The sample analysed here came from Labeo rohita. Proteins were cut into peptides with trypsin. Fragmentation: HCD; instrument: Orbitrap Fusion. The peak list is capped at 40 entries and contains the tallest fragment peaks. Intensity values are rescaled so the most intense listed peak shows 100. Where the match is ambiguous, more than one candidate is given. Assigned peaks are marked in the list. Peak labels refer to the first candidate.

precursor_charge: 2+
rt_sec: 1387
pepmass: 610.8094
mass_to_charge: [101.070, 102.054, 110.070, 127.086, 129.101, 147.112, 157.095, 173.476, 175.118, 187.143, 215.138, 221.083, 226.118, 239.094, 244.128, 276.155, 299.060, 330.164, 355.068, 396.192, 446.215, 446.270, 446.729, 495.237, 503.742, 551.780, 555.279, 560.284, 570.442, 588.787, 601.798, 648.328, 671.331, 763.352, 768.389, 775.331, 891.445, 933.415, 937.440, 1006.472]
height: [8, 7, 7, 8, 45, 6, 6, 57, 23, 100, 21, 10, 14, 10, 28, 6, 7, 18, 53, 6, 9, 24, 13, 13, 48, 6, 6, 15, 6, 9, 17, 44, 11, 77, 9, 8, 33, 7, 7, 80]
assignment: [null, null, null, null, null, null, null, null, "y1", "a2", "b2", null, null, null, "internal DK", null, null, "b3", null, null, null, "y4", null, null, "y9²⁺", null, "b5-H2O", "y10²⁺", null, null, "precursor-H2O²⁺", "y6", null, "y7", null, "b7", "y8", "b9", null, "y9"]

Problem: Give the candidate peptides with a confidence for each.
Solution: TLDKDSDGTIR
Confidence: 0.99
Close rivals: none

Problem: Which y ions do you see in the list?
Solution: y1, y4, y6, y7, y8, y9 and y10.

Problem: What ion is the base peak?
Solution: The m/z 187.143 peak is a2, meaning the first 2 residues (TL), charge 1+, minus CO.

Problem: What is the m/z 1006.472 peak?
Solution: m/z 1006.472: y9, the last 9 residues (DKDSDGTIR), charge 1+.

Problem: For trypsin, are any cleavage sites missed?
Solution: The peptide has 1, after K4.